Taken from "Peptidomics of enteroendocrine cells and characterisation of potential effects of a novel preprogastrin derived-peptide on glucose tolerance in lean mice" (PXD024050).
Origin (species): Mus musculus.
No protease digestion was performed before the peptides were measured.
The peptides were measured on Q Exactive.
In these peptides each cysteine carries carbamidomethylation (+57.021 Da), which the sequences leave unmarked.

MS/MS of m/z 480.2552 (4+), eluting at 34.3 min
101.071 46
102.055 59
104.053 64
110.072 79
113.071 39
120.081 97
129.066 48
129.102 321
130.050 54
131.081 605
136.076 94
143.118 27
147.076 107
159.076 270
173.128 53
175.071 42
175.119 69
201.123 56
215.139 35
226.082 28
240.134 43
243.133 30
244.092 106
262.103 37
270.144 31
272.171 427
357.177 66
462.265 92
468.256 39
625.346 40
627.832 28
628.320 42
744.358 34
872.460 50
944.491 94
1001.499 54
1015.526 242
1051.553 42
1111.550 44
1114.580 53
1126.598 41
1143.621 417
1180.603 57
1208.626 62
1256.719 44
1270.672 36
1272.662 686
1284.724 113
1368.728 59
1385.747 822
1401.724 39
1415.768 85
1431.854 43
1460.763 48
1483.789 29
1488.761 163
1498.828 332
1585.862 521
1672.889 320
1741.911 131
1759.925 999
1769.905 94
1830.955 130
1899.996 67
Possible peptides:
  SASSSLLEKASTQAREPR - very high, 99%
Modified residues: none | Precursor mass error: +0.1 ppm | Bonds covered: 12 of 17 | Taxon: Mus musculus | Observed mass: 1916.992 Da | Stretches of unproven order: S11-E16
Matched peaks:
m/z 101.071: Imm-Q
m/z 102.055: Imm-E
m/z 131.081: a2+
m/z 147.076: SS-CO internal
m/z 159.076: b2+
m/z 173.128: SL-CO internal
m/z 175.071: SS internal
m/z 175.119: y1+
m/z 201.123: SL internal
m/z 215.139: LE-CO internal
m/z 243.133: LE internal
m/z 244.092: SSS-H2O internal
m/z 262.103: SSS internal
m/z 272.171: y2+
m/z 627.832: y11-H2O++
m/z 944.491: y8+
m/z 1015.526: y9+
m/z 1126.598: y10-NH3+
m/z 1143.621: y10+
m/z 1272.662: y11+
m/z 1368.728: y12-NH3+
m/z 1385.747: y12+
m/z 1498.828: y13+
m/z 1585.862: y14+
m/z 1672.889: y15+
m/z 1741.911: y16-H2O+
m/z 1759.925: y16+
m/z 1830.955: y17+